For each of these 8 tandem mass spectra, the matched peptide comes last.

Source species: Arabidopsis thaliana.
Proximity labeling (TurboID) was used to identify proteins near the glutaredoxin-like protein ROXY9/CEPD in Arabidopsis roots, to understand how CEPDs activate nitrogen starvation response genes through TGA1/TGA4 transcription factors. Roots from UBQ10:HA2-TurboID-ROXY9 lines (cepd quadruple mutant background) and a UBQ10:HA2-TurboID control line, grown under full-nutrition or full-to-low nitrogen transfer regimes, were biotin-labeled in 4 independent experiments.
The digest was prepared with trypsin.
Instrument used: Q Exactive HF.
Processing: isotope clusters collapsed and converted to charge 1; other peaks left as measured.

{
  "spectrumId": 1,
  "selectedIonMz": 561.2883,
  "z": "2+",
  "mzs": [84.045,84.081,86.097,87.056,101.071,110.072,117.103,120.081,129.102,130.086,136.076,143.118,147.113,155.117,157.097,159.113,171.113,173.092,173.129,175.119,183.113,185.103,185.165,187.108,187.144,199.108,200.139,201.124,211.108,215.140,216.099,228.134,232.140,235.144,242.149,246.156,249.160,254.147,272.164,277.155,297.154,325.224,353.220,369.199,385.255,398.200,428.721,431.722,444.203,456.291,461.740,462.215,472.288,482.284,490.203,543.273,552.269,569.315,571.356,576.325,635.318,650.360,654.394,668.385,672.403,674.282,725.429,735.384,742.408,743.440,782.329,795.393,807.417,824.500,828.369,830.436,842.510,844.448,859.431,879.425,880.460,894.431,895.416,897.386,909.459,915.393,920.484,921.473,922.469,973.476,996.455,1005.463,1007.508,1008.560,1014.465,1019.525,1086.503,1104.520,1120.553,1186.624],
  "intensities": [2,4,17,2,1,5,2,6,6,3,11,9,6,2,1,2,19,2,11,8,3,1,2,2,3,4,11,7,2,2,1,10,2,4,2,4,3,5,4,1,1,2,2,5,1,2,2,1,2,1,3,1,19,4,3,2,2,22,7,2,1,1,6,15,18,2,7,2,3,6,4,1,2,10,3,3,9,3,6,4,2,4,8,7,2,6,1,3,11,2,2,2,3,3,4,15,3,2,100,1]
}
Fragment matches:
| m/z | ion |
|---|---|
| 84.045 | imm(E-H2O) |
| 86.097 | imm(L/I) |
| 87.056 | a1 |
| 175.119 | y1 |
| 200.139 | a2 |
| 211.108 | b2-NH3 |
| 228.134 | b2 |
| 297.154 | b3-H2O |
| 398.200 | b4-H2O |
| 635.318 | y5 |
| 830.436 | y8-CH4SO |
| 894.431 | y8 |
| 1007.508 | y9 |
Peptide candidates: {"NLSTAALM[+15.9949]ER": 0.90}
Mods: oxidation on M8; Monoisotopic mass: 1120.5547 Da; Measured neutral mass: 1120.562 Da

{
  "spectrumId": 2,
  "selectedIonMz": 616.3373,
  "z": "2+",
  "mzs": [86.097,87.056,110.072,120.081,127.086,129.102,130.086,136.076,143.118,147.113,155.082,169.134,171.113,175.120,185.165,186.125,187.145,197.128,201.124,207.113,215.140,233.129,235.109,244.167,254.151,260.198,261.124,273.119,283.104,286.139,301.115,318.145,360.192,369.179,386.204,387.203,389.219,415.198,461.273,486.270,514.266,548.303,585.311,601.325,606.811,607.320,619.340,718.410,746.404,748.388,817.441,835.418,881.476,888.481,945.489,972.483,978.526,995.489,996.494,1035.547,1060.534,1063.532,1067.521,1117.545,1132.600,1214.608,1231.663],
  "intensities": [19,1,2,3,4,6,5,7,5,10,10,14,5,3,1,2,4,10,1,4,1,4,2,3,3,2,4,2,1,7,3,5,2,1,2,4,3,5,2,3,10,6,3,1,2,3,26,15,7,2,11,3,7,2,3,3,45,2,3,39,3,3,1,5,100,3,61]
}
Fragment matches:
| m/z | ion |
|---|---|
| 86.097 | imm(L/I) |
| 87.056 | imm(N) |
| 127.086 | int. PG-CO |
| 129.102 | y1-H2O |
| 130.086 | y1-NH3 |
| 136.076 | imm(Y) |
| 143.118 | int. VA-CO |
| 147.113 | y1 |
| 155.082 | int. PG |
| 169.134 | a2 |
| 171.113 | int. VA |
| 197.128 | b2 |
| 233.129 | int. PY-CO |
| 254.151 | b3 |
| 260.198 | y2 |
| 261.124 | int. PY |
| 318.145 | int. GPY |
| 360.192 | int. PYV |
| 415.198 | int. PGPY |
| 461.273 | y4 |
| 486.270 | a5 |
| 514.266 | b5 |
| 548.303 | y5 |
| 601.325 | y6-H2O |
| 619.340 | y6 |
| 718.410 | y7 |
| 881.476 | y8 |
| 972.483 | b10 |
| 978.526 | y9 |
| 1035.547 | y10 |
| 1132.600 | y11 |
| 1231.663 | precursor |
Peptide candidates: {"VPGPYVASSNIK": 0.99}
Mods: none; Monoisotopic mass: 1230.6608 Da; Measured neutral mass: 1230.660 Da

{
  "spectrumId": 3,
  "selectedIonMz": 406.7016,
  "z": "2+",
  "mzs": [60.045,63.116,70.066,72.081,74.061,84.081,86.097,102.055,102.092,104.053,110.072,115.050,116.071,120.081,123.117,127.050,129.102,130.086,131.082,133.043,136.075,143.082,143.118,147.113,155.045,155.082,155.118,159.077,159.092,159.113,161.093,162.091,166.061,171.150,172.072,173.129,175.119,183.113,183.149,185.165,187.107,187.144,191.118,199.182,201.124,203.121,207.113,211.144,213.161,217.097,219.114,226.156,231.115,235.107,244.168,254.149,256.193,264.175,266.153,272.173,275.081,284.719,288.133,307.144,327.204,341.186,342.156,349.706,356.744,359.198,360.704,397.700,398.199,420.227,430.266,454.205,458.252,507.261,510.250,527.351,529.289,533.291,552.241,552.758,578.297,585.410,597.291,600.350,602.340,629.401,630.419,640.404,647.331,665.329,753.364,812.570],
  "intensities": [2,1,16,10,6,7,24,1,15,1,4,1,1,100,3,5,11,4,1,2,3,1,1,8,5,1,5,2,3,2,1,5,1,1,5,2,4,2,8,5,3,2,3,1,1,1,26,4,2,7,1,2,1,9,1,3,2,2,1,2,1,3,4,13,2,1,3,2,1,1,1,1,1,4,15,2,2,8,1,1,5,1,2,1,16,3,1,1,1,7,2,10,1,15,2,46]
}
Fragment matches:
| m/z | ion |
|---|---|
| 60.045 | imm(S) |
| 84.081 | imm(K-NH3) |
| 86.097 | imm(L/I) |
| 120.081 | imm(F) |
| 129.102 | y1-H2O |
| 130.086 | y1-NH3 |
| 131.082 | int. SA-CO |
| 133.043 | imm(C(cam)) |
| 147.113 | y1 |
| 159.077 | int. SA |
| 173.129 | int. SL-CO |
| 183.113 | int. SL-H2O |
| 201.124 | int. SL |
| 207.113 | a2 |
| 217.097 | b2-H2O |
| 235.107 | b2 |
| 288.133 | b3-H2O |
| 307.144 | y2 |
| 397.700 | precursor-H2O²⁺ |
| 420.227 | y3 |
| 507.261 | y4 |
| 578.297 | y5 |
| 665.329 | y6 |
Peptide candidates: {"FSASLC[+57.0215]K": 0.99}
Mods: carbamidomethylation on C6; Monoisotopic mass: 811.3898 Da; Measured neutral mass: 811.389 Da

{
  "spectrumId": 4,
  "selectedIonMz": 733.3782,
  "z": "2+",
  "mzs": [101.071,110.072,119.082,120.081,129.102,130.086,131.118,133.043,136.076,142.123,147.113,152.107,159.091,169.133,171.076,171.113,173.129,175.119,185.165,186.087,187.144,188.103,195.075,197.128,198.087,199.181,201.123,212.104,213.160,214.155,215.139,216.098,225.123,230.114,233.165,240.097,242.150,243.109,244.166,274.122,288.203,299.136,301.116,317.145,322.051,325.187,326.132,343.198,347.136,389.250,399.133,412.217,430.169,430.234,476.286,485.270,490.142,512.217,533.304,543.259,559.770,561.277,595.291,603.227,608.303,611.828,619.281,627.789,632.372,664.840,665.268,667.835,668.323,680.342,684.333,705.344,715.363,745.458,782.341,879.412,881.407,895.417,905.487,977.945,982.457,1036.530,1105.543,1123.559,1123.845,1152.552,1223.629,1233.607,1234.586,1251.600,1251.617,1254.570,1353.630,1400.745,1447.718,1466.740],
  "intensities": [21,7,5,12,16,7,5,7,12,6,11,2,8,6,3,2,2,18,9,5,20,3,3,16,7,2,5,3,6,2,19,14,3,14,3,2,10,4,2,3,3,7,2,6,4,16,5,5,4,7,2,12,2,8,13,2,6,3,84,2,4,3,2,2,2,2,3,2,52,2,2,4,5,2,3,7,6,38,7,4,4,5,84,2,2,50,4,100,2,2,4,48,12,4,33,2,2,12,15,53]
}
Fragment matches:
| m/z | ion |
|---|---|
| 101.071 | imm(Q) |
| 133.043 | imm(C(cam)) |
| 175.119 | y1 |
| 185.165 | int. LV-CO |
| 187.144 | a2 |
| 188.103 | int. QS-CO |
| 197.128 | b2-H2O |
| 198.087 | int. QS-H2O |
| 212.104 | int. TQ-H2O |
| 213.160 | int. LV |
| 215.139 | b2 |
| 216.098 | int. QS |
| 230.114 | int. TQ |
| 274.122 | int. C[+57.0215]L |
| 288.203 | y2 |
| 299.136 | int. TQS-H2O |
| 317.145 | int. TQS |
| 325.187 | b3-H2O |
| 343.198 | b3 |
| 347.136 | int. QSM |
| 389.250 | y3 |
| 412.217 | b4-H2O |
| 430.234 | b4 |
| 476.286 | y4 |
| 533.304 | y5 |
| 543.259 | b5-H2O |
| 561.277 | b5 |
| 632.372 | y6 |
| 667.835 | y12-H2O²⁺ |
| 668.323 | y12-NH3²⁺ |
| 745.458 | y7 |
| 905.487 | y8 |
| 1036.530 | y9 |
| 1105.543 | y10-H2O |
| 1123.559 | y10 |
| 1233.607 | y11-H2O |
| 1234.586 | y11-NH3 |
| 1251.617 | y11 |
Peptide candidates: {"LTQSMC[+57.0215]LVGSTLR": 0.99}
Mods: carbamidomethylation on C6; Monoisotopic mass: 1464.7429 Da; Measured neutral mass: 1464.742 Da

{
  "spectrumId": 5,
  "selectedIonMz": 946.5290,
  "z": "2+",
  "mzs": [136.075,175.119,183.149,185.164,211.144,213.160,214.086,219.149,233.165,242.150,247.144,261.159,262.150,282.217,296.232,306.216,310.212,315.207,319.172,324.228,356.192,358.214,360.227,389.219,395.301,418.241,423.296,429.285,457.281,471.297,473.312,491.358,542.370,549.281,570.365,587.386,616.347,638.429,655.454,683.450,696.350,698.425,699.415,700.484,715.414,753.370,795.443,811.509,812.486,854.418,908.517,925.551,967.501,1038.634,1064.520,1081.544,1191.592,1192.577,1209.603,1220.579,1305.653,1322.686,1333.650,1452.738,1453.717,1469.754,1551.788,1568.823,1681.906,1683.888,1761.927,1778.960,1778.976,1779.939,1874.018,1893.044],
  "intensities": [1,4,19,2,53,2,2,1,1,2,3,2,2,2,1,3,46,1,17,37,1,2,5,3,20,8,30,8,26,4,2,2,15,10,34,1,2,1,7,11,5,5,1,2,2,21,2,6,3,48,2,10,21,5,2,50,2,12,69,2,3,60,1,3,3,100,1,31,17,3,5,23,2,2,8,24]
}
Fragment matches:
| m/z | ion |
|---|---|
| 175.119 | y1 |
| 183.149 | a2 |
| 185.164 | int. LV-CO |
| 211.144 | b2 |
| 213.160 | int. LV |
| 219.149 | int. VF-CO |
| 233.165 | int. FL-CO |
| 242.150 | int. LQ |
| 247.144 | int. VF |
| 261.159 | int. FL |
| 262.150 | y2 |
| 296.232 | a3 |
| 306.216 | b3-H2O |
| 310.212 | int. PLV |
| 319.172 | y3 |
| 324.228 | b3 |
| 356.192 | int. LQN |
| 360.227 | int. LVF |
| 389.219 | int. FLQ |
| 395.301 | a4 |
| 418.241 | y4 |
| 423.296 | b4 |
| 457.281 | int. PLVF |
| 473.312 | int. LVFL |
| 542.370 | a5 |
| 549.281 | y5 |
| 570.365 | b5 |
| 655.454 | a6 |
| 683.450 | b6 |
| 696.350 | y6 |
| 698.425 | int. PLVFLQ |
| 753.370 | y7 |
| 811.509 | b7 |
| 854.418 | y8 |
| 908.517 | b8-NH3 |
| 925.551 | b8 |
| 967.501 | y9 |
| 1038.634 | b9 |
| 1064.520 | y10-NH3 |
| 1081.544 | y10 |
| 1191.592 | y11-H2O |
| 1192.577 | y11-NH3 |
| 1209.603 | y11 |
| 1305.653 | y12-NH3 |
| 1322.686 | y12 |
| 1452.738 | y13-NH3 |
| 1469.754 | y13 |
| 1551.788 | y14-NH3 |
| 1568.823 | y14 |
| 1681.906 | y15 |
| 1761.927 | y16-NH3 |
| 1778.960 | y16 |
Peptide candidates: {"IPLVFLQNITGFMVGSR": 0.99}
Mods: none; Monoisotopic mass: 1891.0390 Da; Measured neutral mass: 1891.043 Da

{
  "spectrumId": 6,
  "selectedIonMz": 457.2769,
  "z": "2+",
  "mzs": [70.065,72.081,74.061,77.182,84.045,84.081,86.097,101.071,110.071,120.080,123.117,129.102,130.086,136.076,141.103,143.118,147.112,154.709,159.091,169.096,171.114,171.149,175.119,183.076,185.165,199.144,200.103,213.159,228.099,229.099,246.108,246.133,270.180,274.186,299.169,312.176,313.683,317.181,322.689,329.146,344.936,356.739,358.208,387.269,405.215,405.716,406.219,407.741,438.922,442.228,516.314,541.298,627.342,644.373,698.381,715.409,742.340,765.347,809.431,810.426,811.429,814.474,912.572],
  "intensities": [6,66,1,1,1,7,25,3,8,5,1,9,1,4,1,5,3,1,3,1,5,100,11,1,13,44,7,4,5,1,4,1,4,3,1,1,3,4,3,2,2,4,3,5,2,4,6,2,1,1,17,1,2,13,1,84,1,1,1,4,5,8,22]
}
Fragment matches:
| m/z | ion |
|---|---|
| 72.081 | imm(V) |
| 84.045 | imm(E-H2O) |
| 86.097 | imm(L/I) |
| 101.071 | imm(Q) |
| 143.118 | int. VA-CO |
| 171.114 | int. VA |
| 171.149 | a2 |
| 175.119 | y1 |
| 185.165 | int. IV-CO |
| 199.144 | b2 |
| 200.103 | int. AQ |
| 213.159 | int. IV |
| 270.180 | b3 |
| 274.186 | y2 |
| 299.169 | int. VAQ |
| 313.683 | y5-H2O²⁺ |
| 322.689 | y5²⁺ |
| 329.146 | int. AQE |
| 358.208 | y6²⁺ |
| 387.269 | y3 |
| 407.741 | y7²⁺ |
| 442.228 | int. AQEI |
| 516.314 | y4 |
| 627.342 | y5-NH3 |
| 644.373 | y5 |
| 698.381 | y6-NH3 |
| 715.409 | y6 |
| 814.474 | y7 |
Peptide candidates: {"VVAQEIVR": 0.99}
Mods: none; Monoisotopic mass: 912.5393 Da; Measured neutral mass: 912.539 Da

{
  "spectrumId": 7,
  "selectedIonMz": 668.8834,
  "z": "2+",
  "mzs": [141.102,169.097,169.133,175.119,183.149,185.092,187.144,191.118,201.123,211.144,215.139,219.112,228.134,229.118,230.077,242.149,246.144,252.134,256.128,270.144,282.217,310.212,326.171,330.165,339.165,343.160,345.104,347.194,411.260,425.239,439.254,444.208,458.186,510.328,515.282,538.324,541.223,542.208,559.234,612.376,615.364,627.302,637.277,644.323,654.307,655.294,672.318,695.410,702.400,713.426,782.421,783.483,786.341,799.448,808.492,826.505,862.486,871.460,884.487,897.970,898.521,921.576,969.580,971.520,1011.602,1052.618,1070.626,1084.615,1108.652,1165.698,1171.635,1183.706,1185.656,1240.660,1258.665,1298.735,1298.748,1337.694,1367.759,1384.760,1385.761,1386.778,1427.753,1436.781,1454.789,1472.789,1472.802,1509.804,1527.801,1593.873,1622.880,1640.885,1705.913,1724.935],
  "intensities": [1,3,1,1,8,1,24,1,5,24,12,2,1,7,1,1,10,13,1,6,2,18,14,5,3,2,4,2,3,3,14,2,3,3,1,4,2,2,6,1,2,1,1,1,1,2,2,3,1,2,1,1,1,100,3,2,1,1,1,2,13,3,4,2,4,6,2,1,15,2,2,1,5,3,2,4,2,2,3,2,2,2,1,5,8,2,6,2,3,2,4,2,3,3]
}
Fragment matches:
| m/z | ion |
|---|---|
| 175.119 | y1 |
| 201.123 | a2 |
| 229.118 | b2 |
| 310.212 | int. PLV |
| 326.171 | b3 |
| 411.260 | a4 |
| 439.254 | b4 |
| 510.328 | a5 |
| 538.324 | b5 |
| 615.364 | y5 |
| 702.400 | y6 |
| 782.421 | y7-NH3 |
| 799.448 | y7 |
| 898.521 | y8 |
| 1011.602 | y9 |
| 1108.652 | y10 |
Peptide candidates: {"DLPLVPSPVMLR": 0.99}
Mods: none; Monoisotopic mass: 1335.7584 Da; Measured neutral mass: 1335.752 Da

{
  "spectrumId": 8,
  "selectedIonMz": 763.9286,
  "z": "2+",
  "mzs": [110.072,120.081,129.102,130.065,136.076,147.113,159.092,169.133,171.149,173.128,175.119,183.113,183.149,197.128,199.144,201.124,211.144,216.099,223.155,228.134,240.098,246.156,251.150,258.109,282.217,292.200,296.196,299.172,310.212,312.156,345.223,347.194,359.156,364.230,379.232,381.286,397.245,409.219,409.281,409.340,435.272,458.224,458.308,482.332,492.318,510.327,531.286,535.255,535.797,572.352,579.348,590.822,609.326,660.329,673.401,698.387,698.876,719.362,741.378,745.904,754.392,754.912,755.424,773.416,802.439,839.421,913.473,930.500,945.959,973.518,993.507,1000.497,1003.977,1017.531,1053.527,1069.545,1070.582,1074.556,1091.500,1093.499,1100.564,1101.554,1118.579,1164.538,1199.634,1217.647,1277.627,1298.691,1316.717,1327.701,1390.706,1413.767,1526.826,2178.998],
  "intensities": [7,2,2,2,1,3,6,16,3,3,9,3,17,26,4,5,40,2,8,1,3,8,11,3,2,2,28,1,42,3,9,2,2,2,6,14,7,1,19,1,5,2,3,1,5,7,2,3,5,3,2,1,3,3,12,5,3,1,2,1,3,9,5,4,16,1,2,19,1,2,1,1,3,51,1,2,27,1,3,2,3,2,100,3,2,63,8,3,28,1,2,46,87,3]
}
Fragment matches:
| m/z | ion |
|---|---|
| 169.133 | int. PV-CO |
| 171.149 | int. VV-CO |
| 173.128 | int. VT-CO |
| 175.119 | y1 |
| 183.113 | int. VT-H2O |
| 183.149 | a2 |
| 197.128 | int. PV |
| 199.144 | int. VV |
| 201.124 | int. VT |
| 211.144 | b2 |
| 216.099 | int. SQ |
| 228.134 | int. NL |
| 240.098 | int. QE-H2O |
| 246.156 | y2 |
| 258.109 | int. QE |
| 282.217 | a3 |
| 292.200 | b3-H2O |
| 296.196 | int. PVV |
| 310.212 | b3 |
| 345.223 | y3 |
| 359.156 | int. QET |
| 381.286 | a4 |
| 397.245 | int. PVVT |
| 409.281 | b4 |
| 458.224 | int. ETNL |
| 458.308 | y4 |
| 482.332 | a5 |
| 492.318 | b5-H2O |
| 510.327 | b5 |
| 572.352 | y5 |
| 579.348 | b6-H2O |
| 609.326 | y11²⁺ |
| 673.401 | y6 |
| 698.387 | y13-H2O²⁺ |
| 698.876 | y13-NH3²⁺ |
| 755.424 | precursor-NH3²⁺ |
| 802.439 | y7 |
| 913.473 | y8-NH3 |
| 930.500 | y8 |
| 1000.497 | y9-NH3 |
| 1017.531 | y9 |
| 1069.545 | b10 |
| 1100.564 | y10-H2O |
| 1101.554 | y10-NH3 |
| 1118.579 | y10 |
| 1199.634 | y11-H2O |
| 1217.647 | y11 |
| 1316.717 | y12 |
| 1413.767 | y13 |
Peptide candidates: {"LPVVTSQETNLVAR": 0.99}
Mods: none; Monoisotopic mass: 1525.8464 Da; Source protein: Isoform 2 of Serine/threonine protein phosphatase 2A 55 kDa regulatory subunit B beta isoform (PP2AB2, Q39247-2); Measured neutral mass: 1525.843 Da